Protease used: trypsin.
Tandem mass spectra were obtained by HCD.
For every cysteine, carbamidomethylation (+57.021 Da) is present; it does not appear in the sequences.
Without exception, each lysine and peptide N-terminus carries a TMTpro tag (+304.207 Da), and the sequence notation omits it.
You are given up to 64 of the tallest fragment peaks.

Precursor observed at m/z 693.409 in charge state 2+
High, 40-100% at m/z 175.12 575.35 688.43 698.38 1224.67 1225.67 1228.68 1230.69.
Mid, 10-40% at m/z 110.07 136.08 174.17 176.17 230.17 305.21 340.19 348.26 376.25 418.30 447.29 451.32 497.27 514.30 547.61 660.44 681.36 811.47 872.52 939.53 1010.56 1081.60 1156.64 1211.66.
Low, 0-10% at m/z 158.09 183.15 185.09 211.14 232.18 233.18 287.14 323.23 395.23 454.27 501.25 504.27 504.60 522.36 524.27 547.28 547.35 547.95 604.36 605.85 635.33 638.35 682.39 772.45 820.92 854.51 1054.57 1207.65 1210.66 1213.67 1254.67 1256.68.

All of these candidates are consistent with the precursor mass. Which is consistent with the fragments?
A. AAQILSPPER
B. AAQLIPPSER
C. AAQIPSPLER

AAQIPSPLER, candidate C.

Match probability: 0.99
Interpreted peaks: 158.09 y1-NH3 | 175.12 y1 | 287.14 y2-NH3 | 305.21 cleaved tag | 340.19 internal PLE | 348.26 a1 | 376.25 b1 | 395.23 internal IPSP | 447.29 b2 | 497.27 y4-NH3 | 514.30 y4 | 524.27 internal PSPLE | 547.35 a3 | 575.35 b3 | 660.44 a4 | 681.36 y6-NH3 | 688.43 b4 | 698.38 y6 | 811.47 y7 | 854.51 b6-H2O | 872.52 b6 | 939.53 y8 | 1010.56 y9